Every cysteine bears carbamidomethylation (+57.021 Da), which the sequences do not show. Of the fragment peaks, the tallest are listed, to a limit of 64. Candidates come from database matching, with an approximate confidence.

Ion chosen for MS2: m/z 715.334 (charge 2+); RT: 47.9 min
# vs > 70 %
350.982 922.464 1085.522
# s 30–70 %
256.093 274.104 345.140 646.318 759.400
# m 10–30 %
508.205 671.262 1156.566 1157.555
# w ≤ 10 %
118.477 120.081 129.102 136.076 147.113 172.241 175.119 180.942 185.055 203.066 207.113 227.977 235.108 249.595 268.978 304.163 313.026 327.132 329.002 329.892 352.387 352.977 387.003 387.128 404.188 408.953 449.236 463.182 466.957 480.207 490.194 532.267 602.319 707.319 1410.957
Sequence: DSAAYYLNDLER
Chance of being right: 0.99
Formula: C62H92N16O23; Monoisotopic mass: 1428.6521 Da; Cleavages seen: 9 of 11; Source protein: Guanine nucleotide-binding protein G(i) subunit alpha-2 (GNAI2, P04899); Location: 151-162; Stretches of unproven order: D1-S2, D9-L10
Peak identities: 922.464: y7 | 1085.522: y8 | 345.140: b4 | 759.400: y6 | 274.104: b3 | 646.318: y5 | 256.093: b3-H2O | 508.205: b5 | 1156.566: y9 | 671.262: b6 | 136.076: immonium Y | 175.119: y1 | 203.066: b2 | 490.194: b5-H2O | 327.132: b4-H2O | 532.267: y4 | 185.055: b2-H2O | 304.163: y2 | 480.207: a5 | 235.108: internal-AY | 207.113: internal-AY-CO

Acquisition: Source species: Homo sapiens. Fragmentation | HCD.